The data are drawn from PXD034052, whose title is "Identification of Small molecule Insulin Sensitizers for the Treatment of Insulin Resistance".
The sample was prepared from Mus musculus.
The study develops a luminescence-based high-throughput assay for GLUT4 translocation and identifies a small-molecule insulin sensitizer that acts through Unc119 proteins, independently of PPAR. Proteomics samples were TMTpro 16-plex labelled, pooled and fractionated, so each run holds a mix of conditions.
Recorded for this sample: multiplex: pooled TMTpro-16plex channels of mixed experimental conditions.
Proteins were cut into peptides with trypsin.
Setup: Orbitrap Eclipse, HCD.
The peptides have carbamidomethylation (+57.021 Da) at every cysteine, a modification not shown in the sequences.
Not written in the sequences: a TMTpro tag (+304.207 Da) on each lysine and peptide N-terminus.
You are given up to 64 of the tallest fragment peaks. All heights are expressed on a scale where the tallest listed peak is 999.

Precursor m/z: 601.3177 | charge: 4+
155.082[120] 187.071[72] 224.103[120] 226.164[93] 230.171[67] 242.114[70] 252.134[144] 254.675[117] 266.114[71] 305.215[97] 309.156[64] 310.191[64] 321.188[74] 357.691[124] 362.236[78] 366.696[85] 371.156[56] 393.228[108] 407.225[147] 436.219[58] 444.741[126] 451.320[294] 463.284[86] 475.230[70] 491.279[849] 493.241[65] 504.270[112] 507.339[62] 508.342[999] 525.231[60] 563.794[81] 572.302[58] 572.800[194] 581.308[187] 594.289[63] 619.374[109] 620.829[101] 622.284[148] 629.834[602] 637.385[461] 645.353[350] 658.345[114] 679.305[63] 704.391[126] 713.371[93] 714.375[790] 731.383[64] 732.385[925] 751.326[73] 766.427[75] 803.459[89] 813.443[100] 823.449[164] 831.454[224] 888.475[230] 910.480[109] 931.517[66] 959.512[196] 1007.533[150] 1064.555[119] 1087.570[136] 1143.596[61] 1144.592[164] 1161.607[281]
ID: GEPGSVGAQGPPGPSGEEGK (prob. 99%)
PTMs: only the fixed ones
Formula: C90[13C]14H166N24[15N]4O36
Mass error: +1.9 ppm
Matched intensity: 87%
Measured neutral mass: 2401.242 Da
Order not shown by the fragments: P3-G4
Ions assigned:
* 508.342 = y2
* 732.385 = b5
* 491.279 = b2
* 714.375 = b5-H2O
* 629.834 = y10²⁺
* 637.385 = y3
* 645.353 = b4
* 451.320 = y1
* 1161.607 = y9
* 888.475 = b7
* 831.454 = b6
* 959.512 = b8
* 572.800 = y9-NH3²⁺
* 581.308 = y9²⁺
* 823.449 = y5
* 1144.592 = b10
* 1007.533 = y7
* 252.134 = GPP internal
* 1087.570 = b9
* 704.391 = a5
* 224.103 = PGS-H2O internal
* 155.082 = PG internal
* 1064.555 = y8
* 254.675 = y2²⁺
* 658.345 = y11²⁺
* 504.270 = y7²⁺
* 910.480 = y6
* 619.374 = y3-H2O
* 620.829 = y10-H2O²⁺
* 813.443 = b6-H2O
* 305.215 = whole tag
* 713.371 = y12-H2O²⁺
* 226.164 = y1²⁺
* 803.459 = a6
* 463.284 = a2
* 362.236 = b1
* 766.427 = y4
* 187.071 = GE internal
* 242.114 = PGS internal
* 931.517 = a8
* 493.241 = PPGPSG internal
* 309.156 = GPPG internal
* 310.191 = y3-H2O²⁺
* 1143.596 = y9-H2O
* 525.231 = PGPSGE internal
* 436.219 = PPGPS internal
* 572.302 = y9-H2O²⁺
* 371.156 = EPGS internal